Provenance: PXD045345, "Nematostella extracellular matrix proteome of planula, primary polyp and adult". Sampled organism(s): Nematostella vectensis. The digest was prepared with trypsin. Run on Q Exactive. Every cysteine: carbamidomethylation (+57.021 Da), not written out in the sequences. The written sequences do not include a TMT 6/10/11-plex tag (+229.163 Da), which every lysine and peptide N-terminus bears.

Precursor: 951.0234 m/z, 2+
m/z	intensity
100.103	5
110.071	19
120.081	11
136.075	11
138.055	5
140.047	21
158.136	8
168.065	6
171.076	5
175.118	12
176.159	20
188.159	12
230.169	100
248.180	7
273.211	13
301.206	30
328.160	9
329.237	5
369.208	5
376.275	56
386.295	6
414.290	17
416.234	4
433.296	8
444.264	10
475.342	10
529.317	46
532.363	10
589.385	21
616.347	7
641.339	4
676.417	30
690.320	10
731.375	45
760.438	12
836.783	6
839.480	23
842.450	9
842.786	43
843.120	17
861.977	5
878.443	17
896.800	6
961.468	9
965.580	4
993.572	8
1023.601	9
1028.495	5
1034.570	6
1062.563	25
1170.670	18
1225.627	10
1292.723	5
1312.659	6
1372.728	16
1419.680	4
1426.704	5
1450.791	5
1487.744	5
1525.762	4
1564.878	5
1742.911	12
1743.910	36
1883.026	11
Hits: {"ALDSDFALYSGGVK": "99%"}
Molecular formula: C81[13C]8H139N17[15N]2O26 | Matched intensity: 60% | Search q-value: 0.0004 | Source protein: Protein UNC80 C-terminal domain-containing protein (NEMVEDRAFT_v1g214588, A7SML6) | Location: 203-216 | Species: Nematostella vectensis | Neutral mass: 1900.032 Da | Order taken from the database: A7-L8
What each peak is:
| m/z | ion |
|---|---|
| 120.081 | imm(F) |
| 136.075 | imm(Y) |
| 230.169 | whole tag |
| 273.211 | a1+ |
| 301.206 | b1+ |
| 376.275 | y1+ |
| 386.295 | a2+ |
| 414.290 | b2+ |
| 475.342 | y2+ |
| 529.317 | b3+ |
| 532.363 | y3+ |
| 589.385 | y4+ |
| 616.347 | b4+ |
| 676.417 | y5+ |
| 731.375 | b5+ |
| 839.480 | y6+ |
| 878.443 | b6+ |
| 1023.601 | y8+ |
| 1034.570 | a8+ |
| 1062.563 | b8+ |
| 1170.670 | y9+ |
| 1225.627 | b9+ |
| 1312.659 | b10+ |
| 1372.728 | y11+ |
| 1426.704 | b12+ |
| 1487.744 | y12+ |
| 1525.762 | b13+ |